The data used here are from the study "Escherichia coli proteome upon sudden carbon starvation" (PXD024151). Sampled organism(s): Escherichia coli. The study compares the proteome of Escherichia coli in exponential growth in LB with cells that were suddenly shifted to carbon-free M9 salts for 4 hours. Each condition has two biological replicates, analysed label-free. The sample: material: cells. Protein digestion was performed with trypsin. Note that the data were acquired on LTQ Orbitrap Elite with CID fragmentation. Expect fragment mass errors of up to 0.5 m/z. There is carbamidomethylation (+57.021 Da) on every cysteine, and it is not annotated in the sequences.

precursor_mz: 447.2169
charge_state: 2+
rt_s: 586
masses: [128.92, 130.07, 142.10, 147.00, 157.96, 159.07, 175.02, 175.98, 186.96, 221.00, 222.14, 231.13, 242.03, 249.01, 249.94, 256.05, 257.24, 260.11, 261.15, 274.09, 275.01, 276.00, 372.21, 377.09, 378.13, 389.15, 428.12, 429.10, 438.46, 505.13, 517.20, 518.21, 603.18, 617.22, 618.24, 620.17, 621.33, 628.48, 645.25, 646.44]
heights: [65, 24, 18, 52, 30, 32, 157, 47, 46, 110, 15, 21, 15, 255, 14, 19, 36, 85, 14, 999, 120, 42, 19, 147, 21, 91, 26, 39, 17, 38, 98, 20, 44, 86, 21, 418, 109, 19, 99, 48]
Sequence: (pyro)-QHQQDVR
Estimated probability: 0.99
Chemical formula: C36H56N14O13 | Monoisotopic mass: 892.4151 Da | Error: +4.6 ppm | Explained intensity: 76% | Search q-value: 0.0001 | Source protein: Outer-membrane lipoprotein LolB (lolB, P61321) | Location: 41-47 | Species: Escherichia coli | Measured neutral mass: 892.419 Da | Order taken from the database: Q1-H2
Fragment annotation: 157.96 (y1-17); 175.02 (y1); 221.00 (a2); 231.13 (b2-18); 249.01 (b2); 274.09 (y2); 377.09 (b3); 378.13 (b3 13C); 389.15 (y3); 505.13 (b4); 517.20 (y4); 518.21 (y4 13C); 603.18 (b5-17); 620.17 (b5); 621.33 (b5 13C); 645.25 (y5); 646.44 (y5 13C)